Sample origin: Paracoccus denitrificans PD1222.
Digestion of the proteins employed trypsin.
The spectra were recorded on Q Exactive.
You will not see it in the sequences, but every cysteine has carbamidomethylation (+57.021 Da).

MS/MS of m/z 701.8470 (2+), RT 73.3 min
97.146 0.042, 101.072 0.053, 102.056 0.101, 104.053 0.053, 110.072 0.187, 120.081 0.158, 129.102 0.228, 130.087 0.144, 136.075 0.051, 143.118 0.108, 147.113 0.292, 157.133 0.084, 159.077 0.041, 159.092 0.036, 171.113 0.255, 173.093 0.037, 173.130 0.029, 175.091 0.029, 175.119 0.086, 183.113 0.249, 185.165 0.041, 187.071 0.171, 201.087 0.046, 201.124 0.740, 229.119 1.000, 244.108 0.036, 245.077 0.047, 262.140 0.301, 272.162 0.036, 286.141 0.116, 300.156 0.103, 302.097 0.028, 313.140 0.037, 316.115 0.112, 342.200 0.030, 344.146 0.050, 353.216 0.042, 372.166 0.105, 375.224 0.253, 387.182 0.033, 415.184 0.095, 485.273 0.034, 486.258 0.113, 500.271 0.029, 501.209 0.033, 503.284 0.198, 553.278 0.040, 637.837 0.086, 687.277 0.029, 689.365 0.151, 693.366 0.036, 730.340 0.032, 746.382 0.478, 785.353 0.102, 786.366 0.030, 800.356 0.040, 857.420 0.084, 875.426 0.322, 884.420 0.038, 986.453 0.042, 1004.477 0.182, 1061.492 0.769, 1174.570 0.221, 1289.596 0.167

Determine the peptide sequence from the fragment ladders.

The precursor, m/z 701.8470 with charge state 2+, has neutral mass 1401.679 Da.

y series | from C-terminus | start H2O + H+ (19.018):
y1 147.113: +128.095 = K
y2 262.140: +115.027 = D
y3 375.224: +113.084 = L/I
y4 503.284: +128.060 = Q
y5 689.365: +186.081 = W
y6 746.382: +57.017 = G
y7 875.426: +129.044 = E
y8 1004.477: +129.051 = E
y9 1061.492: +57.015 = G
y10 1174.570: +113.078 = L/I
y11 1289.596: +115.026 = D
Delta (MH+ - last y): 113.09 = L/I

b fragments, read from the N-terminus, starting with one proton (1.007):
b2 229.119: +228.112 = a gap, perhaps D + L/I, or E + V, or M + P
b3 342.200: +113.081 = L/I

The peptide in the match is LDLGEEGWQLDK, at 1401.678 Da by calculation. These steps cannot tell L from I.

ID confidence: very strong, 99%
Interpreted peaks: 147.11: y(1), 262.14: y(2), 375.22: y(3), 503.28: y(4), 689.37: y(5), 746.38: y(6), 875.43: y(7), 1004.48: y(8), 1061.49: y(9), 1174.57: y(10), 1289.60: y(11), 229.12: b(2), 342.20: b(3), 129.10: y(1)-H2O, 130.09: y(1)-NH3, 485.27: y(4)-H2O, 486.26: y(4)-NH3, 857.42: y(7)-H2O, 986.45: y(8)-H2O, 201.12: a(2), 143.12: LG-CO internal, 159.08: GE-CO internal, 171.11: LG internal, 187.07: GE internal, 244.11: GW internal, 286.14: DLG internal, 300.16: LGE internal, 316.12: GEE internal, 372.17: GWQ internal, 415.18: DLGE internal, 501.21: EGWQ internal, 101.07: immonium Q, 102.06: immonium E, 159.09: immonium W